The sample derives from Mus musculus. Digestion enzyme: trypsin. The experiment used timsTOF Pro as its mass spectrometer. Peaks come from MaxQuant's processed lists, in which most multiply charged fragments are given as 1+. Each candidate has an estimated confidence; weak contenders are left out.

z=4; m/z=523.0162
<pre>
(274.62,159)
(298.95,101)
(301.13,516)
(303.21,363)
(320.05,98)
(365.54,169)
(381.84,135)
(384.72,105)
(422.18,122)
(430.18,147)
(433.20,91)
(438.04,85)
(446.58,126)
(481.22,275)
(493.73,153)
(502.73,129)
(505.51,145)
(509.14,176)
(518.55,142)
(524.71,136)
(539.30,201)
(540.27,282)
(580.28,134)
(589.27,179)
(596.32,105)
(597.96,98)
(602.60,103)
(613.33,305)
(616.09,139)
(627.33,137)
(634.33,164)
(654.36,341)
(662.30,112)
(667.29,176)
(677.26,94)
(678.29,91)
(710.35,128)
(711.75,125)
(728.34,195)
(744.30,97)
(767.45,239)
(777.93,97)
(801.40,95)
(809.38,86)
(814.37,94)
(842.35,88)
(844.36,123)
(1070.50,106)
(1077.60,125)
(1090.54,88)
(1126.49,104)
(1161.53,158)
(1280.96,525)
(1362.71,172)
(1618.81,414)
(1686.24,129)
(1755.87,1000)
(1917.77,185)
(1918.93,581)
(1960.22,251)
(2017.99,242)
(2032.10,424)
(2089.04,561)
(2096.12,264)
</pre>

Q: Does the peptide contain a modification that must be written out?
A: Negative.

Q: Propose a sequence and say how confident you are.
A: AVYHEQHFFYIHVDKR
Match probability: 99%

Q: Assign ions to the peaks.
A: {"1755.87": "y13", "1918.93": "y14", "2089.04": "parent", "1618.81": "y12", "303.21": "y2", "654.36": "y5", "540.27": "y12^3+", "2017.99": "y15", "767.45": "y6", "539.30": "y8^2+", "728.34": "b6", "580.28": "b9^2+", "1077.60": "y8", "801.40": "y12-17^2+", "433.20": "b7^2+"}

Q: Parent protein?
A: Xylosyltransferase 2 (Xylt2, Q9EPL0), residues 254 to 269.

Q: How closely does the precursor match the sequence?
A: The calculated m/z comes out at 523.0155, for an error of +1.3 ppm.

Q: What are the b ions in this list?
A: b6, b7 and b9.